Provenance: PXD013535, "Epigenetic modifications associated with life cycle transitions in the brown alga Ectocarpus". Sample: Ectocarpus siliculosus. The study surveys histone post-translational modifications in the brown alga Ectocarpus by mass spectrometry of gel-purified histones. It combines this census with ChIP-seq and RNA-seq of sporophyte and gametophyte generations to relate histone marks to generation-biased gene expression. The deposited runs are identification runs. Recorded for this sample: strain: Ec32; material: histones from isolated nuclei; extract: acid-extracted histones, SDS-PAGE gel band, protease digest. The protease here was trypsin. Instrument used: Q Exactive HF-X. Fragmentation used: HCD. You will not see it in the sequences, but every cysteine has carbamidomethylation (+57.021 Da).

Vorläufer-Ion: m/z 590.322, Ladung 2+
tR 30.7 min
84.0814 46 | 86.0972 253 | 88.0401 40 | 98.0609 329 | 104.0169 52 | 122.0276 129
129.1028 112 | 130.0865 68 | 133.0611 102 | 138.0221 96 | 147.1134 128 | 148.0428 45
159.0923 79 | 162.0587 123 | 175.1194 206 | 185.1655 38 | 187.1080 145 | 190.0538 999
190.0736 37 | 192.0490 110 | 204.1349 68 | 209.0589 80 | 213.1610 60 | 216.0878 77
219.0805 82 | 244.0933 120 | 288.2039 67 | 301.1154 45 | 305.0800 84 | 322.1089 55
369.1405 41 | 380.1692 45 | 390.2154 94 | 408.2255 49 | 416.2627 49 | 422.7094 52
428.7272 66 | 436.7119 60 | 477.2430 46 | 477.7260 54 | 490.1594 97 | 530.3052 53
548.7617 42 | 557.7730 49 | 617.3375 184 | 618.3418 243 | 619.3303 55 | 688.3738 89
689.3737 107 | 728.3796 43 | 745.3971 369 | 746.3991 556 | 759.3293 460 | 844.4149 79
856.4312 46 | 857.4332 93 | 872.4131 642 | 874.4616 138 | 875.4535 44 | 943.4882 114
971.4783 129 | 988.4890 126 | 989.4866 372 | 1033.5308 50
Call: RIEGYITAEK
Est. probability: 60%
Lower-ranked matches: none of these 40%
Peaks accounted for: 86.0972 imm(L/I), 147.1134 y1+, 129.1028 y1-H2O+, 130.0865 y1-NH3+, 619.3303 b5+, 1033.5308 b9+, 408.2255 b7-H2O++, 84.0814 imm(K-NH3)